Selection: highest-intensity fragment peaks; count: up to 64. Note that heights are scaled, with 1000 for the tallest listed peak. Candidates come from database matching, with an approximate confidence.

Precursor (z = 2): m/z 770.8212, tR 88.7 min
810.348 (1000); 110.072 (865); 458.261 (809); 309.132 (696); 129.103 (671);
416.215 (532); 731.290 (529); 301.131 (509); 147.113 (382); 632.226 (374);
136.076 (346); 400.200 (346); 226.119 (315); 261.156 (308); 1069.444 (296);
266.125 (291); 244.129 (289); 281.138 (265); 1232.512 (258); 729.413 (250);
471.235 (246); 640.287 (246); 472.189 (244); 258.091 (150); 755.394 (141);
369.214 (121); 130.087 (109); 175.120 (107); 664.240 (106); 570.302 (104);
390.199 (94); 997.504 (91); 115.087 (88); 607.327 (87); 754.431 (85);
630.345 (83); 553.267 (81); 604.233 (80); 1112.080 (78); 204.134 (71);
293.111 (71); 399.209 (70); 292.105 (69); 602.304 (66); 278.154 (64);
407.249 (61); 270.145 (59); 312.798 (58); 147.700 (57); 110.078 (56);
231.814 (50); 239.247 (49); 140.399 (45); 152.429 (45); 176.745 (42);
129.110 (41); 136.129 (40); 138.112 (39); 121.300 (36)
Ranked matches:
  [Carbamyl]-GAHYC[Carbamidomethyl]VPC[Carbamidomethyl]YENK | 99%
Monoisotopic mass: 1539.6235 Da | Mass error: +2.8 ppm | Cleavages seen: 8 of 11 | Protein match: Four and a half LIM domains protein 3 (FHL3, Q13643) | Protein positions: 146-157 | Taxon: Homo sapiens
Fragment assignments: 110.072 [imm H], 129.103 [y1-H2O], 130.087 [y1-NH3], 136.076 [imm Y], 147.113 [y1], 244.129 [y2-NH3], 258.091 [internal PC[Carbamidomethyl]], 261.156 [y2], 281.138 [a3], 301.131 [internal HY], 309.132 [b3], 390.199 [y3], 553.267 [y4], 604.233 [a5], 632.226 [b5], 664.240 [internal PC[Carbamidomethyl]YEN], 731.290 [b6], 810.348 [y6], 1069.444 [y8], 1232.512 [y9]

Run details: This sample is of Homo sapiens origin. enzyme=trypsin. Peptides were fragmented with HCD.